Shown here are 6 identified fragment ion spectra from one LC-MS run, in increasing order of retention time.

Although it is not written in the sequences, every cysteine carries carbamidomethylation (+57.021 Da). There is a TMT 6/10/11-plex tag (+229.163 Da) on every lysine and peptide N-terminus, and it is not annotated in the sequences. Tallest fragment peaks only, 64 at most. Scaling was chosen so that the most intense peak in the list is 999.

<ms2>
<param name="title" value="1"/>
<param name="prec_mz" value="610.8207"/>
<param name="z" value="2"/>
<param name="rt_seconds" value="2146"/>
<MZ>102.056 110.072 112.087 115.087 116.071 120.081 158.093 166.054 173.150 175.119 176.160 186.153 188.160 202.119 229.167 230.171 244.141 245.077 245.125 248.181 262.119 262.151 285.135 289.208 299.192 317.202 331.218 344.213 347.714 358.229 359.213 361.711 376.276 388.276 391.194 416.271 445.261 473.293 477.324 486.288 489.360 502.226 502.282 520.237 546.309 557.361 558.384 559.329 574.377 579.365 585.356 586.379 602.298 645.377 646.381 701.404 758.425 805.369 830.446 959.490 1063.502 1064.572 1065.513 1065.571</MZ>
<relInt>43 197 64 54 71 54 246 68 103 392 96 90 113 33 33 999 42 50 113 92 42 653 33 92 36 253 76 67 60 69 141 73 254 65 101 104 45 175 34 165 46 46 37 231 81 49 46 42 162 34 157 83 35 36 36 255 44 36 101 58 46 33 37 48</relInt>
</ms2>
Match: SVGLDEESR - 0.99
Error: +1.7 ppm | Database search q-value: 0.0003
Fragment annotation: 175.119 (y1), 262.151 (y2), 391.194 (y3), 520.237 (y4), 805.369 (y7), 317.202 (b1), 416.271 (b2), 473.293 (b3), 586.379 (b4), 701.404 (b5), 830.446 (b6), 959.490 (b7), 158.093 (y1-NH3), 244.141 (y2-H2O), 245.125 (y2-NH3), 502.226 (y4-H2O), 289.208 (a1), 388.276 (a2), 558.384 (a4), 245.077 (int DE), 102.056 (Imm-E), 112.087 (Imm-R-NH3), 230.171 (whole tag)

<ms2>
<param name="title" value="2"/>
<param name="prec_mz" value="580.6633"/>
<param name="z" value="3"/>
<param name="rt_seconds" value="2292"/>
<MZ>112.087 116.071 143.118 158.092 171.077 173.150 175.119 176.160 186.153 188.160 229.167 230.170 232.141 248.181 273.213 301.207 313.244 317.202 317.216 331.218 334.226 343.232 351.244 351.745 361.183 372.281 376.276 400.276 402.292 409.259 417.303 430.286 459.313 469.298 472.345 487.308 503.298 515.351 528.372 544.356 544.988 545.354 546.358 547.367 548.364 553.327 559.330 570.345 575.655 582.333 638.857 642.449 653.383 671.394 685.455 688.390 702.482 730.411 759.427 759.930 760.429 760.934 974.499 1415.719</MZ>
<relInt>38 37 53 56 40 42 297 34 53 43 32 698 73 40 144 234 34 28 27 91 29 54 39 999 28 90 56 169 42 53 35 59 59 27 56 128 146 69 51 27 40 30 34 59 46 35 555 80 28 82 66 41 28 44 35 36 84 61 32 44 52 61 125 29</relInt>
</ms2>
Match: AVSM[+15.9949]TSTDGLKR - 0.99
Error: +1.6 ppm | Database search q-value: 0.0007
Fragment annotation: 175.119 (y1), 702.482 (y4), 351.745 (y4++), 409.259 (y5++), 503.298 (y7++), 301.207 (b1), 400.276 (b2), 487.308 (b3), 158.092 (y1-NH3), 515.351 (y2-NH3), 685.455 (y4-NH3), 343.232 (y4-NH3++), 469.298 (b3-H2O), 570.345 (b4-CH4SO), 671.394 (b5-CH4SO), 974.499 (b8-CH4SO), 273.213 (a1), 372.281 (a2), 459.313 (a3), 559.330 (precursor-CH4SO+++), 528.372 (int GLK), 112.087 (Imm-R-NH3), 230.170 (whole tag)

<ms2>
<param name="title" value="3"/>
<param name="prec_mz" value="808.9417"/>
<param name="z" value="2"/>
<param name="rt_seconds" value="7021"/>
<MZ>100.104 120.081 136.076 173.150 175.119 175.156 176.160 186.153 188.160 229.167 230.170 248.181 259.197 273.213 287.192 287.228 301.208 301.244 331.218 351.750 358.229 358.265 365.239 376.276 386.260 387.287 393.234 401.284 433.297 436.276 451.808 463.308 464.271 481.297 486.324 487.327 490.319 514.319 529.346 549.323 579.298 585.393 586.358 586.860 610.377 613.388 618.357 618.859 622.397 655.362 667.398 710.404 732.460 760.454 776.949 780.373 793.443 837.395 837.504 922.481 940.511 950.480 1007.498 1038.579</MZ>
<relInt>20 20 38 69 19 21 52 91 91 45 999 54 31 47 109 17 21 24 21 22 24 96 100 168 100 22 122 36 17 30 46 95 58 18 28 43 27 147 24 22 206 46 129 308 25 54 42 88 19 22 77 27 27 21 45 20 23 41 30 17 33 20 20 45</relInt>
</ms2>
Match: YADSNGLGFSK - 0.99
Error: +4.7 ppm | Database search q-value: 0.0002
Fragment annotation: 376.276 (y1), 463.308 (y2), 610.377 (y3), 667.398 (y4), 837.504 (y6), 1038.579 (y8), 393.234 (b1), 464.271 (b2), 579.298 (b3), 780.373 (b5), 837.395 (b6), 950.480 (b7), 1007.498 (b8), 358.265 (y1-H2O), 365.239 (a1), 436.276 (a2), 922.481 (a7), 120.081 (Imm-F), 136.076 (Imm-Y), 230.170 (whole tag)

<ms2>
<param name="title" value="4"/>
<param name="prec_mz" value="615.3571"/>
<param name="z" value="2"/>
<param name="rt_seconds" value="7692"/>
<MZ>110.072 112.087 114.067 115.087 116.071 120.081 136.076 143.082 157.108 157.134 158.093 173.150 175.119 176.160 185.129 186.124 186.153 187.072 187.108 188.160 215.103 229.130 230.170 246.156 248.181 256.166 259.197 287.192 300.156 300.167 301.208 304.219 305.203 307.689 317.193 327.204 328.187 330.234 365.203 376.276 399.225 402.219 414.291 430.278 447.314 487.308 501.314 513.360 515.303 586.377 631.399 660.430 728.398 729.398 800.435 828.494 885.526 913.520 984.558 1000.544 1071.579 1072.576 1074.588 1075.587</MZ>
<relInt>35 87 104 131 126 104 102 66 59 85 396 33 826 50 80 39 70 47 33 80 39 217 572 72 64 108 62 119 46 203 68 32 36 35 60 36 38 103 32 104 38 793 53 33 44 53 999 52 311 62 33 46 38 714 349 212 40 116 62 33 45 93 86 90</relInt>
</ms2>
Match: GDLVDAIAAR - 0.99
Error: +1.5 ppm | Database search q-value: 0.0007
Fragment annotation: 175.119 (y1), 246.156 (y2), 317.193 (y3), 430.278 (y4), 501.314 (y5), 828.494 (y8), 287.192 (b1), 402.219 (b2), 515.303 (b3), 729.398 (b5), 800.435 (b6), 913.520 (b7), 984.558 (b8), 157.108 (y1-H2O), 158.093 (y1-NH3), 229.130 (y2-NH3), 300.167 (y3-NH3), 259.197 (a1), 487.308 (a3), 885.526 (a7), 115.087 (int AA-CO), 143.082 (int AA), 157.134 (int AI-CO), 185.129 (int AI), 187.072 (int DA), 187.108 (int VD-CO), 215.103 (int VD), 256.166 (int AIA), 300.156 (int DAI), 327.204 (int AIAA), 328.187 (int DLV), 399.225 (int LVDA), 112.087 (Imm-R-NH3), 230.170 (whole tag)

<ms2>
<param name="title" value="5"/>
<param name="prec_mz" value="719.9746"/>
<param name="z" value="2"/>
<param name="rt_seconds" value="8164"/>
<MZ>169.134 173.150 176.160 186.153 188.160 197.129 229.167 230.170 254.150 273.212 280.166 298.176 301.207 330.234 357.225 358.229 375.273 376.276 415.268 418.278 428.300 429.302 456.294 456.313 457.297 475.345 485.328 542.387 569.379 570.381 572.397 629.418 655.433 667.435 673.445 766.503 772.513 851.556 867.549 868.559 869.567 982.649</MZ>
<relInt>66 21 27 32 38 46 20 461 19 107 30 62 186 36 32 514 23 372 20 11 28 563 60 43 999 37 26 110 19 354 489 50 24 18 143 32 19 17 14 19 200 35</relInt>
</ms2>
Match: AGVIPVTPVK - 0.99
Error: +1.5 ppm | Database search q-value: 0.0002
Fragment annotation: 376.276 (y1), 475.345 (y2), 572.397 (y3), 673.445 (y4), 772.513 (y5), 869.567 (y6), 982.649 (y7), 301.207 (b1), 358.229 (b2), 457.297 (b3), 570.381 (b4), 667.435 (b5), 766.503 (b6), 867.549 (b7), 655.433 (y4-H2O), 851.556 (y6-H2O), 273.212 (a1), 330.234 (a2), 429.302 (a3), 542.387 (a4), 169.134 (int PV-CO), 197.129 (int PV), 280.166 (int PVT-H2O), 298.176 (int PVT), 230.170 (whole tag)

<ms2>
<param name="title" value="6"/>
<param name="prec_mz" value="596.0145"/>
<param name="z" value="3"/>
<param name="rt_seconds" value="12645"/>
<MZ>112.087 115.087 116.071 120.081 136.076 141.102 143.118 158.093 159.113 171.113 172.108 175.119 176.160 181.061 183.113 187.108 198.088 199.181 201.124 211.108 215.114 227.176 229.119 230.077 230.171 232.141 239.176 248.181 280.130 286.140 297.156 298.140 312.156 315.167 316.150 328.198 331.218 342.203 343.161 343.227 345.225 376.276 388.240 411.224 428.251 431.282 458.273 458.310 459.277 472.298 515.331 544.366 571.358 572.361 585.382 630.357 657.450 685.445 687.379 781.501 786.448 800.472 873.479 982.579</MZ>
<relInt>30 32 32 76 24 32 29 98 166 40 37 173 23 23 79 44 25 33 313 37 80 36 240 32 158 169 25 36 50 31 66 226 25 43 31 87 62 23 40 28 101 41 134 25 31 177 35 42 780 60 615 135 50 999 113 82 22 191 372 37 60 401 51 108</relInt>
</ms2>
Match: TGAIIDLSVGDGLLGR - 0.99
Error: +1.0 ppm | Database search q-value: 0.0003
Fragment annotation: 175.119 (y1), 232.141 (y2), 345.225 (y3), 458.310 (y4), 515.331 (y5), 630.357 (y6), 687.379 (y7), 786.448 (y8), 873.479 (y9), 331.218 (b1), 388.240 (b2), 459.277 (b3), 572.361 (b4), 685.445 (b5), 800.472 (b6), 158.093 (y1-NH3), 215.114 (y2-NH3), 328.198 (y3-NH3), 982.579 (b8-H2O), 431.282 (a3), 544.366 (a4), 657.450 (a5), 143.118 (int GL-CO), 159.113 (int SV-CO), 171.113 (int GL), 183.113 (int LS-H2O), 187.108 (int SV), 199.181 (int II-CO), 201.124 (int LS), 227.176 (int II), 229.119 (int ID), 230.077 (int GDG), 286.140 (int DGL), 298.140 (int DLS-H2O), 316.150 (int DLS), 342.203 (int IID), 343.161 (int GDGL), 112.087 (Imm-R-NH3), 230.171 (whole tag)

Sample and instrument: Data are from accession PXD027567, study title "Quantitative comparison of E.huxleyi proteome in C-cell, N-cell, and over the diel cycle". Origin (species): Emiliania huxleyi. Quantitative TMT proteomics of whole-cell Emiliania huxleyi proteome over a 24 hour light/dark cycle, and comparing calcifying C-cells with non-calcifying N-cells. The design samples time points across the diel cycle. The proteins underwent trypsin digestion. Peptides were fragmented with HCD and the spectra were recorded on Q Exactive HF.